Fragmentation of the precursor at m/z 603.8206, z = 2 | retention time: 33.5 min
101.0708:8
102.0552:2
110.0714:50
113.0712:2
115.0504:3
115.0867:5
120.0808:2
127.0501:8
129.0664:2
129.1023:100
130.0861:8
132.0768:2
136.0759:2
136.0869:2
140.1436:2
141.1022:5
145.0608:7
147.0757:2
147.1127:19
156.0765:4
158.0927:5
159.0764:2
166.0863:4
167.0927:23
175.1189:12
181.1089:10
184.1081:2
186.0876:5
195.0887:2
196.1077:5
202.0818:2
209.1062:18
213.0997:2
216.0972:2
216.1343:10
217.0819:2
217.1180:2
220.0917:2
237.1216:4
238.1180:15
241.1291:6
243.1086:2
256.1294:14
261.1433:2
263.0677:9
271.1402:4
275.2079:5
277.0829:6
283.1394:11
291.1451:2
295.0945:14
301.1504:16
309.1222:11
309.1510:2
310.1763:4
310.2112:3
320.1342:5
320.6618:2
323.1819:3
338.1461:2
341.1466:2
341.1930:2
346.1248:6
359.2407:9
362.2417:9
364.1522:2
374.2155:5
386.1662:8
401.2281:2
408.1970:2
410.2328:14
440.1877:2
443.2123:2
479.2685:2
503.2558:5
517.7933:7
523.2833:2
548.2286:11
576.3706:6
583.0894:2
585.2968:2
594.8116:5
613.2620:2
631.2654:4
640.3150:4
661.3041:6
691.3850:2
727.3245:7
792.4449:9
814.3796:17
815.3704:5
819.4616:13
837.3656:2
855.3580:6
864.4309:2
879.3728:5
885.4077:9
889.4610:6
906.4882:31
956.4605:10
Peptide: [Carbamidomethyl]-DKNTDTLSKK 0.80; D[Carbamidomethyl]KNTDTLSKK 0.05
The fragments leave the site open.
Organism: Homo sapiens
Fragment annotation (best match):
| m/z | ion |
|---|---|
| 147.1127 | y1 |
| 275.2079 | y2 |
| 362.2417 | y3 |
| 576.3706 | y5 |
| 792.4449 | y7 |
| 906.4882 | y8 |
| 517.7933 | y9 2+ |
| 301.1504 | b2 |
| 631.2654 | b5 |
| 129.1023 | y1-H2O |
| 130.0861 | y1-NH3 |
| 889.4610 | y8-NH3 |
| 283.1394 | b2-H2O |
| 613.2620 | b5-H2O |
| 145.0608 | a1 |
| 594.8116 | precursor-H2O 2+ |

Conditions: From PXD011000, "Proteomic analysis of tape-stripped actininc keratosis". Sample from Homo sapiens. Tape-stripped stratum corneum; RapiGest extraction with sonication and heating, TCEP reduction, iodoacetamide alkylation, trypsin digestion, Oasis HLB desalting; label-free LC-MS/MS on Q Exactive. The sample: material: skin stratum corneum (tape strip); clinical group: normal skin. The digest was prepared with trypsin. Instrument: Q Exactive; fragmentation: HCD.